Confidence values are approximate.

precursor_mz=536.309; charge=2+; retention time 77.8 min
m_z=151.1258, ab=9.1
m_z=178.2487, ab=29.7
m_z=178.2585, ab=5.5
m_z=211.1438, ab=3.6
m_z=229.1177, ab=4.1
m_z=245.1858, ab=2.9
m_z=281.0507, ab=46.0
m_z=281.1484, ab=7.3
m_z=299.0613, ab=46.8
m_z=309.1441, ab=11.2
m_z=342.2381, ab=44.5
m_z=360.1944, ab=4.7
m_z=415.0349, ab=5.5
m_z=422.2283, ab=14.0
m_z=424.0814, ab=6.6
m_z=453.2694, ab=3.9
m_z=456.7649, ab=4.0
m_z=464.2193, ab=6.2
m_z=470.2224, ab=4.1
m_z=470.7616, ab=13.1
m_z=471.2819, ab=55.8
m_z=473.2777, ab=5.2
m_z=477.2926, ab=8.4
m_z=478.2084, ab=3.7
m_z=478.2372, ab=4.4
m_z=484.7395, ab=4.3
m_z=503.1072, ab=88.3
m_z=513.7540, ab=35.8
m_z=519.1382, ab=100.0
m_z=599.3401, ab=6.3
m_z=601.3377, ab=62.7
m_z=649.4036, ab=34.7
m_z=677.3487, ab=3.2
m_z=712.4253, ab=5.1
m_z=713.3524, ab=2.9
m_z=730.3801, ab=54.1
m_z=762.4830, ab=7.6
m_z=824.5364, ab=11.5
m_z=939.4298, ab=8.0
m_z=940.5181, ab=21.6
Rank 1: VLM[Oxidation]LQEPLL 99%
PTMs: oxidation on M3
Calculated monoisotopic mass: 1070.6046 Da
Bonds covered: 6 of 8
Source protein: Dolichyl-diphosphooligosaccharide--protein glycosyltransferase subunit 1 (RPN1, P04843)
Protein positions: 433-441
Organism: Homo sapiens
Neutral mass: 1070.603 Da
What each peak is:
  245.1858 y2
  342.2381 y3
  360.1944 b3
  453.2694 y4-H2O
  471.2819 y4
  473.2777 b4
  599.3401 y5
  601.3377 b5
  712.4253 y6
  713.3524 b6-NH3
  730.3801 b6
  940.5181 b8

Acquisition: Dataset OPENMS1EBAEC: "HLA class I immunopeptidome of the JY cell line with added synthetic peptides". Source organism: Homo sapiens. Conditions of this sample: strain: JY cell line. Keep in mind that nobody digested this sample with a protease before measuring it. The method of fragmentation was CID.